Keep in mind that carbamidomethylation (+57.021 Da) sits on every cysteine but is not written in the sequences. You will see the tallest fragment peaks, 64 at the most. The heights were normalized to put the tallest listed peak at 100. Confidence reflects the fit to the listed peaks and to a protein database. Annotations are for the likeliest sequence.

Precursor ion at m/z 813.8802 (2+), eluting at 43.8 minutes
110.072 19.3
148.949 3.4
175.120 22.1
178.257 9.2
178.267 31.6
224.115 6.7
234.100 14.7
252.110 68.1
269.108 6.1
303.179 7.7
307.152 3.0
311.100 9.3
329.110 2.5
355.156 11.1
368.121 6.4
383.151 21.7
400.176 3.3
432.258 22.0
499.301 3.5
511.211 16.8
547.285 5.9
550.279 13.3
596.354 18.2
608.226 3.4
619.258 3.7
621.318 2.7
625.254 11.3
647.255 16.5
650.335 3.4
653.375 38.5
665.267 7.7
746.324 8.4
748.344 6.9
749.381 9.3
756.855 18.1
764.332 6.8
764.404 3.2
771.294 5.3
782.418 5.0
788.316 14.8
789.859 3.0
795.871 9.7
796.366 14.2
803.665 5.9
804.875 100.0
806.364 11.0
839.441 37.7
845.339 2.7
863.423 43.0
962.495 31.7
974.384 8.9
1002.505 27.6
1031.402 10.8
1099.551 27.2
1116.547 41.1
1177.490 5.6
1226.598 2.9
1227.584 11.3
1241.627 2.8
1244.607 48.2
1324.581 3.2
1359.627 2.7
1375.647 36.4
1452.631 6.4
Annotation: {"175.120": "y1", "303.179": "y2", "499.301": "y4", "596.354": "y5", "653.375": "y6", "782.418": "y7", "839.441": "y8", "1002.505": "y9", "1116.547": "y10", "1244.607": "y11", "1375.647": "y12", "756.855": "y13++", "252.110": "b3", "383.151": "b4", "511.211": "b5", "625.254": "b6", "788.316": "b7", "845.339": "b8", "974.384": "b9", "1031.402": "b10", "1324.581": "b13", "1452.631": "b14", "764.404": "y7-H2O", "1226.598": "y11-H2O", "1227.584": "y11-NH3", "748.344": "y13-NH3++", "234.100": "b3-H2O", "608.226": "b6-NH3", "771.294": "b7-NH3", "224.115": "a3", "355.156": "a4", "804.875": "parent-H2O++", "269.108": "int HM", "110.072": "imm. H"}
ID: GGHMQNYGEGPPVQR
Confidence: high
Modifications: none | Elemental formula: C68H103N23O22S | Calculated mass: 1625.7369 Da | Error: +5.5 ppm | Species: Rhizobium etli | Precursor neutral mass: 1625.746 Da | Specificity: one end was not made by the enzyme

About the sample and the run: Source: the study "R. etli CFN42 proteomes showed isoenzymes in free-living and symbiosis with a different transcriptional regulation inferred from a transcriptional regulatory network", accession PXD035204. Source organism: Rhizobium etli CFN 42. Conditions of this sample: strain: CFN42; material: bacteroids from root nodules; setting: symbiosis with Phaseolus vulgaris; time: 18 days post-inoculation. Digestion was done with trypsin. Recorded with HCD fragmentation (instrument: LTQ).